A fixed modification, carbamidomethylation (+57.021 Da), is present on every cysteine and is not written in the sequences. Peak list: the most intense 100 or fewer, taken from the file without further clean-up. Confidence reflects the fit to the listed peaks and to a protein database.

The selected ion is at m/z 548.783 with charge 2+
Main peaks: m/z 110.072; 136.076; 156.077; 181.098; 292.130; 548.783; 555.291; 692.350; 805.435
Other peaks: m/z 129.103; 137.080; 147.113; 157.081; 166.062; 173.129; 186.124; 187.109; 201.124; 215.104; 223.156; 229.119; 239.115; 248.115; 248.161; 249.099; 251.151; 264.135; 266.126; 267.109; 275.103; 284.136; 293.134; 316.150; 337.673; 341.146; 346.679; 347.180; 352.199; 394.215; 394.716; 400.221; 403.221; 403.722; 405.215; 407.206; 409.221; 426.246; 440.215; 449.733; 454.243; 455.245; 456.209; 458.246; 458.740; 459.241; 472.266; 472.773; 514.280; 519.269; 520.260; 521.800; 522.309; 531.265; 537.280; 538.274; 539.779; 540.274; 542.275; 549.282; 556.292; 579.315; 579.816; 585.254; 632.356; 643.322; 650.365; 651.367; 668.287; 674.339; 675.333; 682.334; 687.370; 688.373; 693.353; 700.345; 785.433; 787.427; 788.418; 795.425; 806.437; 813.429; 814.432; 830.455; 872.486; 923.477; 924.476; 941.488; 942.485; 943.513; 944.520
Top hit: YQIHTGLQH
Estimated confidence: near certain
Calculated monoisotopic mass: 1095.5461 Da
Matched intensity: 73%
Neutral mass: 1095.551 Da
Order not shown by the fragments: Y1-Q2
Annotation: 110.072 imm H, 136.076 imm Y, 137.080 imm Y iso1, 156.077 y1, 157.081 y1 iso1, 223.156 int. IH-CO, 239.115 int. HT, 251.151 int. IH, 264.135 a2, 266.126 y2-H2O, 267.109 y2-NH3, 275.103 b2-NH3, 284.136 y2, 292.130 b2, 293.134 b2 iso1, 337.673 y6-H2O²⁺, 346.679 y6²⁺, 347.180 y6²⁺ iso1, 352.199 int. IHT, 394.215 y7-H2O²⁺, 394.716 y7-H2O²⁺ iso1, 400.221 int. TGLQ, 403.221 y7²⁺, 403.722 y7²⁺ iso1, 405.215 b3, 409.221 int. IHTG, 454.243 y4, 455.245 y4 iso1, 458.246 y8-H2O²⁺, 458.740 y8-NH3²⁺, 459.241 y8-NH3²⁺ iso1, 514.280 a4, 537.280 y5-H2O, 539.779 precursor-H2O²⁺, 540.274 precursor-NH3²⁺, 542.275 b4, 548.783 precursor²⁺, 549.282 precursor²⁺ iso1, 555.291 y5, 556.292 y5 iso1, 643.322 b5, 674.339 y6-H2O, 682.334 b6-H2O, 692.350 y6, 693.353 y6 iso1, 700.345 b6, 785.433 a7, 787.427 y7-H2O, 795.425 b7-H2O, 805.435 y7, 806.437 y7 iso1, 813.429 b7, 814.432 b7 iso1, 923.477 b8-H2O, 924.476 b8-H2O iso1, 941.488 b8, 942.485 b8 iso1

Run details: Material from Homo sapiens was analysed. Tandem mass spectra were obtained by HCD.